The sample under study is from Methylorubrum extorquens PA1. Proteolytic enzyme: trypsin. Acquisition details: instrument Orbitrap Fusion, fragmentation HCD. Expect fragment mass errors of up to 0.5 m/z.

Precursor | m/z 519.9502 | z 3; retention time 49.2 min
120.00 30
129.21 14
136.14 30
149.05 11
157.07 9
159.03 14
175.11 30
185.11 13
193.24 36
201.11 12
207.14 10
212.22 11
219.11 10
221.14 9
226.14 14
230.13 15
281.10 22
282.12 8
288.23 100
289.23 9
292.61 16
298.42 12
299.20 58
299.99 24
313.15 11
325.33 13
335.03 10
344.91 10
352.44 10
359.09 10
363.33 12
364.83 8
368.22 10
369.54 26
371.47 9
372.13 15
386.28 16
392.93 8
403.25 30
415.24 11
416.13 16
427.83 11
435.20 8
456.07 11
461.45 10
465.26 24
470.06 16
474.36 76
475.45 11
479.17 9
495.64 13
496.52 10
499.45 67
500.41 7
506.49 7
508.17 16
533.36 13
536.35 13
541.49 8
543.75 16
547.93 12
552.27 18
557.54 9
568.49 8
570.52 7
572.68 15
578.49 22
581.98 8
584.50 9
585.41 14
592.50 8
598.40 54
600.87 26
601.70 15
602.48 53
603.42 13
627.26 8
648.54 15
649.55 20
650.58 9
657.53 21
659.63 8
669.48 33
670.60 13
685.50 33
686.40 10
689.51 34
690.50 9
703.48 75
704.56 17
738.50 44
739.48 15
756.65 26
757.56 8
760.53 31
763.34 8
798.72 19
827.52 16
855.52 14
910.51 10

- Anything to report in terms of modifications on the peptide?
  Nope.

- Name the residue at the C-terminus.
  It is arginine (R).

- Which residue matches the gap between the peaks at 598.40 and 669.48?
  It works out to 71.08, which fits alanine (A) (residue mass 71.04).

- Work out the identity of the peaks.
    175.11 y1
  288.23 y2
  403.25 y3
  474.36 y4
  602.48 y5
  703.48 y6
  386.28 b3
  499.45 b4
  598.40 b5
  669.48 b6
  855.52 b8
  479.17 b9++
  368.22 b3-H2O
  129.21 a1
  475.45 y4 isotope
  500.41 b4 isotope
  603.42 y5 isotope
  670.60 b6 isotope
  704.56 y6 isotope

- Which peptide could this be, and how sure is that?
  RNDLVASVTQADIR [confident]

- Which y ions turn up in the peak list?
  y1, y2, y3, y4, y5 and y6.

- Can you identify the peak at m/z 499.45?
  m/z 499.45 is labelled b4, which refers to the first 4 residues (RNDL), charge 1+.

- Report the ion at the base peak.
  For m/z 288.23, the assignment is y2: the last 2 residues (IR), charge 1+.

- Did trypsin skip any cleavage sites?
  Count: 1. Location: after R1.